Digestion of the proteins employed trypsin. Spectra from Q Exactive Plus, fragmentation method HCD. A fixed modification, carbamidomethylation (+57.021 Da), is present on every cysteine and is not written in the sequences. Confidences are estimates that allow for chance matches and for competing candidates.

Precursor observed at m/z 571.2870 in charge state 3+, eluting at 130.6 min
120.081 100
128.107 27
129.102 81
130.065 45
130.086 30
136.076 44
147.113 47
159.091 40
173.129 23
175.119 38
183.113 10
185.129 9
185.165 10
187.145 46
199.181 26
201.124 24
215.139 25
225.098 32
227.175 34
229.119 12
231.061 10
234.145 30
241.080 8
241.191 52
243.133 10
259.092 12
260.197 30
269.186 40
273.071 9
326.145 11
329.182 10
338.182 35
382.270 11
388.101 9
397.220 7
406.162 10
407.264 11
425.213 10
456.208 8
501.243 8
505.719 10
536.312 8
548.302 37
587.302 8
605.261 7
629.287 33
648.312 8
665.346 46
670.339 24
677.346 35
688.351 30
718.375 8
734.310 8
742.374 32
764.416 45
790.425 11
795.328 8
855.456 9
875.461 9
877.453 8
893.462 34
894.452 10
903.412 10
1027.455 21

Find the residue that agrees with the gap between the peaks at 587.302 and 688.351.
Spacing 101.049 -> threonine (T), residue mass 101.048.

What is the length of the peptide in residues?
14 amino acid residues.

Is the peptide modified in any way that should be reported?
Nope.

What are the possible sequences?
TLKEDTMEVEEFLK, secure

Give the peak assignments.
147.113,y1
260.197,y2
407.264,y3
536.312,y4
665.346,y5
764.416,y6
893.462,y7
215.139,b2
587.302,b5
688.351,b6
129.102,y1-H2O
130.086,y1-NH3
670.339,b6-H2O
187.145,a2
406.162,int. EEF
120.081,immonium F

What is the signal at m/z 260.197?
You are looking at y2 at m/z 260.197, which corresponds to the last 2 residues (LK), charge 1+.